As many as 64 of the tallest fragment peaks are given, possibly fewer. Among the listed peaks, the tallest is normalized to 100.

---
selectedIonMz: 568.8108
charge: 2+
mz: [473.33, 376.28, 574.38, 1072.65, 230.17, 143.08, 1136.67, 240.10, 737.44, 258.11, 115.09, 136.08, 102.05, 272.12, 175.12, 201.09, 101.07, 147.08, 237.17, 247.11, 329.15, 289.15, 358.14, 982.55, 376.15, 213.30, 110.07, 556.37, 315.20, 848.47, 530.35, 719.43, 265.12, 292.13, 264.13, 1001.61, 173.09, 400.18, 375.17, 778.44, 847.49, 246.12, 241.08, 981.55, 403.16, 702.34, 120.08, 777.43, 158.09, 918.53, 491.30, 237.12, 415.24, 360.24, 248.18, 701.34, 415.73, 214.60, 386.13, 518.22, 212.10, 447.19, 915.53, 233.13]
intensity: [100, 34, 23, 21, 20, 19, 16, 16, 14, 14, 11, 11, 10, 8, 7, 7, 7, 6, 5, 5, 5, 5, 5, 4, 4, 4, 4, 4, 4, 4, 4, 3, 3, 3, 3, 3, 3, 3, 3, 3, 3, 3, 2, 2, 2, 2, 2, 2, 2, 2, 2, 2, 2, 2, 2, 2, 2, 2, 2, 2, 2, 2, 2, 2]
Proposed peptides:
1. AAEQYTPK(tmt) | very strong, 99%
Chemical formula: C48[13C]4H82N11[15N]O16
Precursor mass error: -0.5 ppm
Cleavages seen: 6 of 7
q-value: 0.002
Protein: Fatty acid synthase (FASN, P49327)
Protein's organism: Homo sapiens
Observed mass: 1135.607 Da
Residues whose order the peaks leave open: none
Peak labels:
mz,ion
376.28,y1 +K(tmt)
473.33,y2 +P
574.38,y3 +T
737.44,y4 +Y
143.08,b2 +AA
272.12,b3 +E
400.18,b4 +Q
556.37,y3-H2O
719.43,y4-H2O
847.49,y5-H2O
848.47,y5-NH3
115.09,a2
173.09,int(AE-CO)
201.09,int(AE)
237.12,int(YT-CO)
240.10,int(EQ-H2O)
247.11,int(YT-H2O)
258.11,int(EQ)
264.13,int(QY-CO)
265.12,int(YT)
292.13,int(QY)
329.15,int(AEQ)
101.07,immonium Q
102.05,immonium E
136.08,immonium Y
230.17,cleaved tag

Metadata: The sample derives from Homo sapiens. Conditions of this sample: material: esophageal biopsy; multiplexed: Barrett's esophagus, paired adjacent normal and non-Barrett's control biopsies. Peptides were generated by digestion with trypsin. MS instrument: Q Exactive HF-X. Fragments with a clear isotope pattern were recalculated as singly charged ions.